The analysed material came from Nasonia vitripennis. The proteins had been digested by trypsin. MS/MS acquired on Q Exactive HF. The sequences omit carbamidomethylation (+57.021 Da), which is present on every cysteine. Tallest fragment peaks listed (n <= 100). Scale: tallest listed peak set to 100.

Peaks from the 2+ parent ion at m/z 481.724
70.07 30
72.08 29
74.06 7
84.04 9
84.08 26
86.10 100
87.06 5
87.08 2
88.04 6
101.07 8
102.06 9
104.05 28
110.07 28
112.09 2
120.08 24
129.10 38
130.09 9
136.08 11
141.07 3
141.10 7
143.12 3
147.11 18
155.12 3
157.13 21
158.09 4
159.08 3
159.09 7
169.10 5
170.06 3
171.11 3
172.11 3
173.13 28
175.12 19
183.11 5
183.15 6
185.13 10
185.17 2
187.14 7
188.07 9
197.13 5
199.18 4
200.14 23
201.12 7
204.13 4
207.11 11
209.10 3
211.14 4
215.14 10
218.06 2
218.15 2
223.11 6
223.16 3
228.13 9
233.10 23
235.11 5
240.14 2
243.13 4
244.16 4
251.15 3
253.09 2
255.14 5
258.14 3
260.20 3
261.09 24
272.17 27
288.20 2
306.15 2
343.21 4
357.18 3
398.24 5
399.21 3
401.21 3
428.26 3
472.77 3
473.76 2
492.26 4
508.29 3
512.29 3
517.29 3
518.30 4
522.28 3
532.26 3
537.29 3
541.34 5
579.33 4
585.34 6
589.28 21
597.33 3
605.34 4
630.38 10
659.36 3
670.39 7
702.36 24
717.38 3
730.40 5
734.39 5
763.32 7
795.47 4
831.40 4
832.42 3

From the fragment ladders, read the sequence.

From precursor m/z 481.724 and charge 2+, the neutral mass comes to 961.433 Da.

y ions: C-terminus first, starting mass water plus a proton (19.018):
y1 175.12: +156.10 = R
y2 272.17: +97.05 = P
y3 401.21: +129.04 = E
y4 532.26: +131.05 = M
y5 589.28: +57.02 = G
y6 702.36: +113.08 = L/I
y7 831.40: +129.04 = E
Spacing between the final y ion and MH+: 131.04 = M

Record: peptide MELGMEPR, matched; mass 961.436 Da, calculated. These steps cannot tell L from I.

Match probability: 0.99
Fragment annotation: 175.12 (y1 +R) | 272.17 (y2 +P) | 401.21 (y3 +E) | 532.26 (y4 +M) | 589.28 (y5 +G) | 702.36 (y6 +L) | 831.40 (y7 +E) | 261.09 (b2 +ME) | 158.09 (y1-NH3) | 255.14 (y2-NH3) | 233.10 (a2) | 70.07 (Imm-P) | 84.04 (Imm-E-H2O) | 86.10 (Imm-L/I) | 102.06 (Imm-E) | 104.05 (Imm-M) | 112.09 (Imm-R-NH3)